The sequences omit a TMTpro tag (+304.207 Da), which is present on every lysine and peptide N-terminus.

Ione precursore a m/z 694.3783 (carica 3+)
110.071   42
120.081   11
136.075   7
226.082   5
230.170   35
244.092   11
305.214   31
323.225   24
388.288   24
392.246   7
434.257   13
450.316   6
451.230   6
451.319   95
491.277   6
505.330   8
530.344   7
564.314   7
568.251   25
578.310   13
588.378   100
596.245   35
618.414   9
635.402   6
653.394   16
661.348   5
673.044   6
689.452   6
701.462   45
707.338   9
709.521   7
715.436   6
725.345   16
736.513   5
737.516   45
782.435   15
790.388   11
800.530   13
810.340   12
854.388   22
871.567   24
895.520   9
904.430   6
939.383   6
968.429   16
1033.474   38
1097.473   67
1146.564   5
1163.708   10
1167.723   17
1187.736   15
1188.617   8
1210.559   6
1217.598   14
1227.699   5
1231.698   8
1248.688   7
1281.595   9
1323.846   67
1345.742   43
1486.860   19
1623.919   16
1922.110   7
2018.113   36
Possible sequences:
1. EGSM(+15.99)ENEIAVLHK (99%)
Chemical formula: C77[13C]14H151N19[15N]4O29S
Error: +0.5 ppm
Matched intensity: 51%
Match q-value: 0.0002
Protein match: Calcium/calmodulin-dependent protein kinase type 1 (Camk1, Q91YS8)
Position in protein: 60-72
Taxon: Mus musculus
Measured neutral mass: 2080.113 Da
Residues whose order the peaks leave open: none
Fragment assignments:
110.071   42 (imm. H)
120.081   11 (unassigned)
136.075   7 (unassigned)
226.082   5 (int. EN-H2O)
230.170   35 (unassigned)
244.092   11 (int. EN)
305.214   31 (tag ion)
323.225   24 (unassigned)
388.288   24 (unassigned)
392.246   7 (unassigned)
434.257   13 (b1)
450.316   6 (unassigned)
451.230   6 (unassigned)
451.319   95 (y1)
491.277   6 (b2)
505.330   8 (unassigned)
530.344   7 (unassigned)
564.314   7 (unassigned)
568.251   25 (unassigned)
578.310   13 (b3)
588.378   100 (y2)
596.245   35 (unassigned)
618.414   9 (unassigned)
635.402   6 (unassigned)
653.394   16 (unassigned)
661.348   5 (b4-CH4SO)
673.044   6 (p-CH4SO^3+)
689.452   6 (unassigned)
701.462   45 (y3)
707.338   9 (b4-H2O)
709.521   7 (unassigned)
715.436   6 (unassigned)
725.345   16 (b4)
736.513   5 (unassigned)
737.516   45 (unassigned)
782.435   15 (unassigned)
790.388   11 (b5-CH4SO)
800.530   13 (y4)
810.340   12 (unassigned)
854.388   22 (b5)
871.567   24 (y5)
895.520   9 (unassigned)
904.430   6 (b6-CH4SO)
939.383   6 (unassigned)
968.429   16 (b6)
1033.474   38 (b7-CH4SO)
1097.473   67 (b7)
1146.564   5 (b8-CH4SO)
1163.708   10 (unassigned)
1167.723   17 (unassigned)
1187.736   15 (unassigned)
1188.617   8 (unassigned)
1210.559   6 (b8)
1217.598   14 (b9-CH4SO)
1227.699   5 (unassigned)
1231.698   8 (unassigned)
1248.688   7 (unassigned)
1281.595   9 (b9)
1323.846   67 (unassigned)
1345.742   43 (unassigned)
1486.860   19 (unassigned)
1623.919   16 (unassigned)
1922.110   7 (unassigned)
2018.113   36 (unassigned)

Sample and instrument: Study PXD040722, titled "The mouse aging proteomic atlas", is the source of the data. The sample is from Mus musculus. Enzyme: trypsin. Analysis was carried out on Orbitrap Fusion Lumos.